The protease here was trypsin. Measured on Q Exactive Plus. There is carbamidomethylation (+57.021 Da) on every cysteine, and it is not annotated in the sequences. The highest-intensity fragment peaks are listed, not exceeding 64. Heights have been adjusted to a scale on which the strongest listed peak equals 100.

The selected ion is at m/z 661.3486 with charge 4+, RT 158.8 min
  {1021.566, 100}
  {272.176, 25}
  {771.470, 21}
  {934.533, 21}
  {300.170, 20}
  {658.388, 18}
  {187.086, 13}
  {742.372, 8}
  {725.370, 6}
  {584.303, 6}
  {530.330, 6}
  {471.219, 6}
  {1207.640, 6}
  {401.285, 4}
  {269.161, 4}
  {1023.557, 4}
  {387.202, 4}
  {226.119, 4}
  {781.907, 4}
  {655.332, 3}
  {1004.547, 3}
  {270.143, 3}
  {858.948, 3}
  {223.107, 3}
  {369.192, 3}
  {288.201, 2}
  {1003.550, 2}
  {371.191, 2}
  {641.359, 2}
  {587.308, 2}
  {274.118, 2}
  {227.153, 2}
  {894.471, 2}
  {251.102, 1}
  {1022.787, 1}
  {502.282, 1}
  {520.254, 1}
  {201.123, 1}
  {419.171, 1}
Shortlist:
#1 KIADALASAAGHLDDLPGALSALSDLH (fairly high, 90%)
Molecular formula: C115H188N32O39; Intensity explained: 12%; Bonds covered: 8 of 26
Assignments:
- 269.161: y2
- 471.219: y4
- 584.303: y5
- 725.370: b15 2+
- 742.372: y7
- 781.907: b16 2+
- 858.948: b18 2+
- 894.471: b19 2+